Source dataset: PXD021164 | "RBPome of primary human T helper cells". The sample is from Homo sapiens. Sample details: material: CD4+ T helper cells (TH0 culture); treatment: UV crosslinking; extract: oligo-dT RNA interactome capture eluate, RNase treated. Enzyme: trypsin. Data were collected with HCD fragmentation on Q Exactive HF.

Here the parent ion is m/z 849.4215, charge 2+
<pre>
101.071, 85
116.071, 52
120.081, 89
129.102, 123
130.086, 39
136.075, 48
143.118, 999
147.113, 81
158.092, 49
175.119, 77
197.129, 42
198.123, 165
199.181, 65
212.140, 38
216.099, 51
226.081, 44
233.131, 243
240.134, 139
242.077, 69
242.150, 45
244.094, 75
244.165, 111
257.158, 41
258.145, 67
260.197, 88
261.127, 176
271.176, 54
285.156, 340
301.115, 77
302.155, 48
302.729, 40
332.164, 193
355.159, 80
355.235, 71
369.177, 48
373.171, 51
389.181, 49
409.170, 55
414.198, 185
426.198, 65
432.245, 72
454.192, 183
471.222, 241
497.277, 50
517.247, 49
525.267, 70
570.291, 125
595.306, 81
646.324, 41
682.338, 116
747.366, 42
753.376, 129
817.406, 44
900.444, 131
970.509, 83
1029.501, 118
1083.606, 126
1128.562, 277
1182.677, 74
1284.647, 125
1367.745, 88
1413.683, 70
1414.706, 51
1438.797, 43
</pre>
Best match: [Carbamidomethyl]-LNEGVVEFASYGDLK
Match probability: 70%
Other possibilities: none of these - 30%
Observed mass: 1696.828 Da
What each peak is: imm F at 120.081, y1-H2O at 129.102, y1-NH3 at 130.086, imm Y at 136.075, a1 at 143.118, y1 at 147.113, internal NE-CO at 216.099, internal NE-H2O at 226.081, internal NE at 244.094, a2 at 257.158, y2 at 260.197, b2 at 285.156, internal NEG at 301.115, b3 at 414.198, y4 at 432.245, b4-NH3 at 454.192, b4 at 471.222, b5 at 570.291, y5 at 595.306, y6 at 682.338, y7 at 753.376, y8 at 900.444, y10 at 1128.562, y12 at 1284.647, y13 at 1413.683